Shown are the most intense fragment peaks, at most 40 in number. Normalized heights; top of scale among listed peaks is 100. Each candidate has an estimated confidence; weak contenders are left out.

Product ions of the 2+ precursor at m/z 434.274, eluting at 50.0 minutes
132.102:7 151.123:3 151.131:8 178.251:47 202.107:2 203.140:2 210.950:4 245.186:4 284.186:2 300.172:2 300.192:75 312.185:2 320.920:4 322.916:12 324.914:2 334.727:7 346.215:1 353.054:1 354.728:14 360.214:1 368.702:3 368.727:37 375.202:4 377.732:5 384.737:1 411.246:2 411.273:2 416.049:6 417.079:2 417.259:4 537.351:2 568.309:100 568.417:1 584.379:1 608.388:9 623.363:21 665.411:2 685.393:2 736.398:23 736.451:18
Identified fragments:
mz,ion
132.102,y1 +L
203.140,y2 +A
377.732,y8^2
537.351,b5
608.388,b6 +A
665.411,b7 +G
736.451,b8 +A
368.727,b8^2
360.214,b8-NH3^2
Interpretation: LPRGLAGAL [moderate, 70%]; alternatively IGRLPAGAL [very weak, 25%]
The fragments do not clearly separate these candidates.
Precursor neutral mass: 866.533 Da

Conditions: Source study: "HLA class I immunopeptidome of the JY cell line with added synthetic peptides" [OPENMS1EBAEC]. The origin of the sample is Homo sapiens. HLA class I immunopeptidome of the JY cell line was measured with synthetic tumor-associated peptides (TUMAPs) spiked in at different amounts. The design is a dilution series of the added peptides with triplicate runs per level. Recorded for this sample: strain: JY cell line. Digestion protocol: none (no protease). Fragmentation technique: CID.